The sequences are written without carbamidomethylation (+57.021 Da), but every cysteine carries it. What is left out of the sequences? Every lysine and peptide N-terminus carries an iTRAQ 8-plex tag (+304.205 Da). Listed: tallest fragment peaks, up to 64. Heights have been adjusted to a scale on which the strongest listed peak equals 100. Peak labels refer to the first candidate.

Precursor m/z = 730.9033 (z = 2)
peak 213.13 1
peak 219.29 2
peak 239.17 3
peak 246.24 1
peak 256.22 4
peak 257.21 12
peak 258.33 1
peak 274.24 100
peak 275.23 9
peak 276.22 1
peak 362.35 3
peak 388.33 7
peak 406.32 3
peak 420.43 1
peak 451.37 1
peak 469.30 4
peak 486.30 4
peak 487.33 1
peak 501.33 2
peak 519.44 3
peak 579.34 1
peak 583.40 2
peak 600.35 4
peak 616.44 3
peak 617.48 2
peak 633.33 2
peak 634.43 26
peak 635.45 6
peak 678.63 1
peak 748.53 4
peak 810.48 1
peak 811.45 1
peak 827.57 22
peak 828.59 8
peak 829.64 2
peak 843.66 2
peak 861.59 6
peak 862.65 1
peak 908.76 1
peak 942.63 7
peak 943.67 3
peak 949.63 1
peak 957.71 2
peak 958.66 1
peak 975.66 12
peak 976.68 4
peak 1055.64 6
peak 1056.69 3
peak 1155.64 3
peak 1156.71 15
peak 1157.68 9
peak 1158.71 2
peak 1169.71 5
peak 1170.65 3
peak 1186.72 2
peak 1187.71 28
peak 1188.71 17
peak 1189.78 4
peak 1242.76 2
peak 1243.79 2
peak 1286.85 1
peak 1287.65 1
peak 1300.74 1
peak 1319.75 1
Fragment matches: y2 +VR (274.24) | y4 +PD (486.30) | y5 +N (600.35) | y7 +NL (827.57) | y8 +D (942.63) | b1 +T (406.32) | b2 +L (519.44) | b3 +D (634.43) | b4 +N (748.53) | b5 +L (861.59) | b6 +N (975.66) | b8 +PD (1187.71) | y2-H2O (256.22) | y2-NH3 (257.21) | y4-NH3 (469.30) | y5-NH3 (583.40) | b3-H2O (616.44) | b6-H2O (957.71) | b8-H2O (1169.71) | y4 M+1 (487.33) | b3-H2O M+1 (617.48) | b3 M+1 (635.45) | y7 M+1 (828.59) | b5 M+1 (862.65) | y8 M+1 (943.67) | b6 M+1 (976.68) | b8 M+1 (1188.71)
Hits:
* TLDNLNPDVR (99%)
Modified residues: only the fixed ones
Elemental formula: C55[13C]7H105N18[15N]O21
Calculated monoisotopic mass: 1459.7938 Da
Intensity explained: 74%
Measured neutral mass: 1459.792 Da
Order not shown by the fragments: P7-D8, V9-R10

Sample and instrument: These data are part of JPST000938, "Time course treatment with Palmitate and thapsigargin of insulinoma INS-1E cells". Sample source (organism): Rattus rattus. Experimental condition: material: INS-1E insulinoma cells; strain: INS-1E. Proteolysis: trypsin. MS2 spectra: CID, acquired on LTQ Orbitrap Velos. Fragment masses are of low resolution, good to about 0.5 m/z.